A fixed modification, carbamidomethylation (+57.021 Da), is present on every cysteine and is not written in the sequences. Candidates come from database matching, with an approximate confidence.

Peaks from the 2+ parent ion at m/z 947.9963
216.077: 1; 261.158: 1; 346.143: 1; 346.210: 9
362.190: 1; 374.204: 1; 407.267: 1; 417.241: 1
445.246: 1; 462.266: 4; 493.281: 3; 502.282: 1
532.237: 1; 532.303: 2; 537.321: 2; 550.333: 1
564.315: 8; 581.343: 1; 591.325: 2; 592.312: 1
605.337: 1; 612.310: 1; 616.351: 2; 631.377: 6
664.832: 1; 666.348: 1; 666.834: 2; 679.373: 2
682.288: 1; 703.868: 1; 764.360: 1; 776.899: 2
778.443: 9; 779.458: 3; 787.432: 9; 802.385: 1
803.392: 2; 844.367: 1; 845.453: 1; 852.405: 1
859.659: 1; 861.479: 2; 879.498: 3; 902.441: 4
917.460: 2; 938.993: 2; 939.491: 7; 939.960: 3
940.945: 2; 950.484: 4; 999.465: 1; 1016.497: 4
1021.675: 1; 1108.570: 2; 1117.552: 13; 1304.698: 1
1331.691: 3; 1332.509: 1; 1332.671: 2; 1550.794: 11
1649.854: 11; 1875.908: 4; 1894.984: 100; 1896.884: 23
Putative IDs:
1. FVVFAK[hydroxyisobutyryl]TNDPVESSLR (confidence 90%)
Mods: hydroxyisobutyrylation on K6
Chemical formula: C86H135N21O27
Precursor error: -2.9 ppm
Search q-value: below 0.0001
Observed mass: 1893.978 Da
Order not shown by the fragments: F1-V3, P10-V11, S13-R16
Fragment annotation: 346.210 [b3+] | 445.246 [y4-NH3+] | 462.266 [y4+] | 493.281 [b4+] | 564.315 [b5+] | 666.348 [y11++] | 778.443 [b6+] | 787.432 [y7+] | 861.479 [b7-H2O+] | 879.498 [b7+] | 902.441 [y8+] | 938.993 [p-H2O++] | 939.491 [p-NH3++] | 999.465 [y9-NH3+] | 1016.497 [y9+] | 1108.570 [b9+] | 1117.552 [y10+] | 1304.698 [b11+] | 1331.691 [y11+] | 1894.984 [p+]

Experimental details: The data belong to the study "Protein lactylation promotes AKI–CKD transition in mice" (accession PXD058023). organism=Mus musculus. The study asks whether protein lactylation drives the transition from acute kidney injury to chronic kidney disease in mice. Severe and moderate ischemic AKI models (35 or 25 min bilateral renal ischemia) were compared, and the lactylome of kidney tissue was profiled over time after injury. Digest: trypsin. Spectra from timsTOF Pro. Peaks come from MaxQuant's processed lists, in which most multiply charged fragments are given as 1+.